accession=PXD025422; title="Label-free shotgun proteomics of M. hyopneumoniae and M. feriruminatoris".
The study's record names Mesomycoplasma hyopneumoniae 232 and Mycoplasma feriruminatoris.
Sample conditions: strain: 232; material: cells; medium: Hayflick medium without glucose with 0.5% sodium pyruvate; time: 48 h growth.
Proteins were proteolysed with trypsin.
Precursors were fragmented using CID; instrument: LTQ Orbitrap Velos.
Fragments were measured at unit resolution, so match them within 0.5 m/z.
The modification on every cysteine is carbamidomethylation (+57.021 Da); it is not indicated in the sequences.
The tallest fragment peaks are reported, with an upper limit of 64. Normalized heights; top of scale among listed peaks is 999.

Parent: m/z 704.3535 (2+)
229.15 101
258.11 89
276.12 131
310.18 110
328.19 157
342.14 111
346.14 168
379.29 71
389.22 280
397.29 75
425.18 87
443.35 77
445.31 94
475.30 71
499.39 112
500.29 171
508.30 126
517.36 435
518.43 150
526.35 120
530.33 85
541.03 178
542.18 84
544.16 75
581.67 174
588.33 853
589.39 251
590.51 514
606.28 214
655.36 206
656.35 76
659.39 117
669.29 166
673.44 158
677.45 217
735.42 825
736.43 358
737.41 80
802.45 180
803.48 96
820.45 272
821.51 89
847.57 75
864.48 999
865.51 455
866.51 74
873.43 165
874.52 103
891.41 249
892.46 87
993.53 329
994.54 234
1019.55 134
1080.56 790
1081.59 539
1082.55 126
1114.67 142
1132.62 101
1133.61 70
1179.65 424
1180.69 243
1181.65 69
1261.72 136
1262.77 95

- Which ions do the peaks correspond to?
  * 276.12 = y2 +EK
* 389.22 = y3 +I
* 517.36 = y4 +Q
* 588.33 = y5 +A
* 735.42 = y6 +F
* 864.48 = y7 +E
* 993.53 = y8 +E
* 1080.56 = y9 +S
* 541.03 = y9^2
* 1179.65 = y10 +V
* 590.51 = y10^2
* 229.15 = b2 +EV
* 328.19 = b3 +V
* 544.16 = b5 +SE
* 673.44 = b6 +E
* 820.45 = b7 +F
* 891.41 = b8 +A
* 1019.55 = b9 +Q
* 1132.62 = b10 +I
* 1261.72 = b11 +E
* 499.39 = y4-H2O
* 500.29 = y4-NH3
* 847.57 = y7-NH3
* 310.18 = b3-H2O
* 397.29 = b4-H2O
* 526.35 = b5-H2O
* 655.36 = b6-H2O
* 802.45 = b7-H2O
* 873.43 = b8-H2O
* 1114.67 = b10-H2O
* 518.43 = y4 isotope
* 589.39 = y5 isotope
* 736.43 = y6 isotope
* 803.48 = b7-H2O isotope
* 821.51 = b7 isotope
* 865.51 = y7 isotope
* 874.52 = b8-H2O isotope
* 892.46 = b8 isotope
* 994.54 = y8 isotope
* 1081.59 = y9 isotope
* 1133.61 = b10 isotope
* 1180.69 = y10 isotope
* 1262.77 = b11 isotope

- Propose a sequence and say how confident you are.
  EVVSEEFAQIEK, probability 0.99

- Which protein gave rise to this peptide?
  Aspartyl/glutamyl-tRNA(Asn/Gln) amidotransferase subunit B (gatB, Q602C0, Mesomycoplasma hyopneumoniae), residues 414 to 425.

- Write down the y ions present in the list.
  y2, y3, y4, y5, y6, y7, y8, y9 and y10.

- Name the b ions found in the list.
  b2, b3, b5, b6, b7, b8, b9, b10 and b11.

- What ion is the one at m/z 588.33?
  Assignment for m/z 588.33: y5, i.e. the last 5 residues (AQIEK), charge 1+.